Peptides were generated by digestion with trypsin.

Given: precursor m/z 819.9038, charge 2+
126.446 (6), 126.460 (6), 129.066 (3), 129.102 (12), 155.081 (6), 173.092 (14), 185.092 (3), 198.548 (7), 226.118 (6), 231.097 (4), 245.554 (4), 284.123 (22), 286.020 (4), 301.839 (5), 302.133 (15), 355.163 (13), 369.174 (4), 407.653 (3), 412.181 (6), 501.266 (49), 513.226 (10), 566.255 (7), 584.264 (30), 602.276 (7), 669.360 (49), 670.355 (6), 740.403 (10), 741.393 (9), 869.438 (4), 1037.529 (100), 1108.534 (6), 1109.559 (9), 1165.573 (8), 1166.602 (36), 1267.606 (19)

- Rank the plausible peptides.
  ATEATGAPAEAPAPQEK
Reliability: 99%

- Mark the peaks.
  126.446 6 ?
126.460 6 ?
129.066 3 internal GA
129.102 12 y1-H2O
155.081 6 b2-H2O
173.092 14 b2
185.092 3 ?
198.548 7 ?
226.118 6 internal PQ
231.097 4 internal TE
245.554 4 ?
284.123 22 b3-H2O
286.020 4 ?
301.839 5 ?
302.133 15 b3
355.163 13 b4-H2O
369.174 4 internal APAE
407.653 3 ?
412.181 6 ?
501.266 49 y4
513.226 10 b6-H2O
566.255 7 ?
584.264 30 b7-H2O
602.276 7 b7
669.360 49 y6
670.355 6 ?
740.403 10 y7
741.393 9 ?
869.438 4 y8
1037.529 100 y10
1108.534 6 ?
1109.559 9 ?
1165.573 8 y12
1166.602 36 ?
1267.606 19 ?

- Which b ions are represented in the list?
  b2, b3 and b7.

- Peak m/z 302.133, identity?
  It is b3 at m/z 302.133: the first 3 residues (ATE), charge 1+.

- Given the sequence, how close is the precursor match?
  The error is +2.1 ppm relative to the theoretical m/z of 819.9021.